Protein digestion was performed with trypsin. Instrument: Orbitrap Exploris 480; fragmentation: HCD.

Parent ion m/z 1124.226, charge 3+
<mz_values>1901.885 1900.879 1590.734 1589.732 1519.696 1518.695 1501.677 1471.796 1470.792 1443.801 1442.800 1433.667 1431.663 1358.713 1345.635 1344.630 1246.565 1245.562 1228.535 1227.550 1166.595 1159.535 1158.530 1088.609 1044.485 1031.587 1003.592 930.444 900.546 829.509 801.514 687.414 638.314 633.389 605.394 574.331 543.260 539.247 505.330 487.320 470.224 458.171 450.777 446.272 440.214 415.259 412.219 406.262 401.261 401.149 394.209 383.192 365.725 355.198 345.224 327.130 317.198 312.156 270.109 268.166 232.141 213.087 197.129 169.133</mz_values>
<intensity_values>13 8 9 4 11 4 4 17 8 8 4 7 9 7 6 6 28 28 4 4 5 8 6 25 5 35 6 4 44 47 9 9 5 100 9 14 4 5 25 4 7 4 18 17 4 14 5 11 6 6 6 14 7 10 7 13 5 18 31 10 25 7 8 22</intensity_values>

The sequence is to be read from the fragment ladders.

Precursor: m/z 1124.226; charge: 3+; neutral mass: 3369.656 Da.

Take water plus a proton (19.018) as the start and read the y series from the C-terminus:
y2 232.141: +213.123 = tentatively G + R, or N + V, order unknown
y3 345.224: +113.083 = L/I
y4 446.272: +101.048 = T
y5 574.331: +128.059 = Q
y6 687.414: +113.083 = L/I
y7 930.444: +243.030 = Y(+79.97)
y8 1044.485: +114.041 = N
y9 1158.530: +114.045 = N
y10 1245.562: +87.032 = S
y11 1344.630: +99.068 = V
y12 1431.663: +87.033 = S
y13 1518.695: +87.032 = S
y14 1589.732: +71.037 = A
y? 1900.879: +311.147 = an unresolved gap
From the final y ion to the full peptide (MH+): 1469.78 = an unresolved gap

The b ions, taken from the N-terminus, build up from a proton (1.007):
b1 406.262: +405.255 = T with the terminal +304.21
b2 505.330: +99.068 = V
b3 633.389: +128.059 = Q
b5 829.509: +196.120 = tentatively P + V, order unknown
b6 900.546: +71.037 = A
b7 1031.587: +131.041 = M
b8 1088.609: +57.022 = G
b? 1470.792: +382.183 = an unresolved gap

Reading, N- to C-terminus: [TMTpro]-TVQ[196.120 Da]AMG[382.183 Da][311.147 Da]ASSVSNNY[Phospho]LQTL[213.123 Da] (unresolved stretches are given as masses). L stands for leucine or isoleucine, which have the same mass.

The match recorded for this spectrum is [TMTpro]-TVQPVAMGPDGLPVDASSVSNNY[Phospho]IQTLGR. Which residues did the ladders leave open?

196.120: PV, 196.121 by calculation
382.183: PDGL, 382.185 by calculation
311.147: PVD, 311.148 by calculation
213.123: GR, 213.123 by calculation
The whole peptide comes to 3369.660 Da, against 3369.656 measured.

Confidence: 99%
Annotation: 169.133 PV-CO internal, 197.129 PV internal, 213.087 PD internal, 232.141 y2, 268.166 PVA internal, 270.109 GPD internal, 312.156 PVD internal, 327.130 GPDG internal, 345.224 y3, 383.192 PDGL internal, 401.149 MGPD internal, 406.262 b1, 446.272 y4, 470.224 PVDAS internal, 487.320 b2-H2O, 505.330 b2, 574.331 y5, 605.394 a3, 633.389 b3, 687.414 y6, 801.514 a5, 829.509 b5, 900.546 b6, 930.444 y7, 1003.592 a7, 1031.587 b7, 1044.485 y8, 1088.609 b8, 1158.530 y9, 1159.535 y9 iso1, 1227.550 y10-H2O, 1228.535 y10-NH3, 1245.562 y10, 1246.565 y10 iso1, 1344.630 y11, 1345.635 y11 iso1, 1431.663 y12, 1433.667 y27++, 1442.800 a12, 1470.792 b12, 1501.677 y13-NH3, 1518.695 y13, 1589.732 y14, 1900.879 y17, 1901.885 y17 iso1